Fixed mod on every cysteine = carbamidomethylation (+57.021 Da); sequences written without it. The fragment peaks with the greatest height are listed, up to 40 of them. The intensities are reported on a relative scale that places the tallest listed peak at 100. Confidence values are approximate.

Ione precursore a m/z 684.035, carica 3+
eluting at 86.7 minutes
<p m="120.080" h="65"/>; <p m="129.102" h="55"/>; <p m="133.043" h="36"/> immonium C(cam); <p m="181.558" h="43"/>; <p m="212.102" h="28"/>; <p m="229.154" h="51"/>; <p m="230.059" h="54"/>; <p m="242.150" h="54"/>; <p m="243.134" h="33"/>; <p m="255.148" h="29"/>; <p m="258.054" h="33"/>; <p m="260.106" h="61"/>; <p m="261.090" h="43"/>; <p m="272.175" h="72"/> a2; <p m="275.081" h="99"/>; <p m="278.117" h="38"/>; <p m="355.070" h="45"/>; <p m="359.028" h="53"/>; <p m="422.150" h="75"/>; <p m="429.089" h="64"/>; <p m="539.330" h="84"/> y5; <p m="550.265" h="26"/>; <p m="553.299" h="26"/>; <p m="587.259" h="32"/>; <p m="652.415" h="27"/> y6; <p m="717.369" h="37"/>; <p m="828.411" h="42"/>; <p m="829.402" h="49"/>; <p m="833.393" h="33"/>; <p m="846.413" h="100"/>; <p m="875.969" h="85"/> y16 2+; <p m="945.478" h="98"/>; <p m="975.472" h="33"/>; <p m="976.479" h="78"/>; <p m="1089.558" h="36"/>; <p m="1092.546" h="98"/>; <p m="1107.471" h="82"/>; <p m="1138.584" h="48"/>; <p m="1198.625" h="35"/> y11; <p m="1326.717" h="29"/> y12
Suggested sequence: WIPNNVKTAVCDIPPRGL
Posterior probability: 45%
Runners-up: WLPNNVKTAVCDIPPRGL, 45%
The I/L forms fit the peaks equally well.
Observed mass: 2049.083 Da

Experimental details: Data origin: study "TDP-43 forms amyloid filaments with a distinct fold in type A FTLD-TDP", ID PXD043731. Biological source: Homo sapiens. Digestion enzyme: chymotrypsin. Fragmentation was carried out by HCD, with Orbitrap Eclipse as the instrument.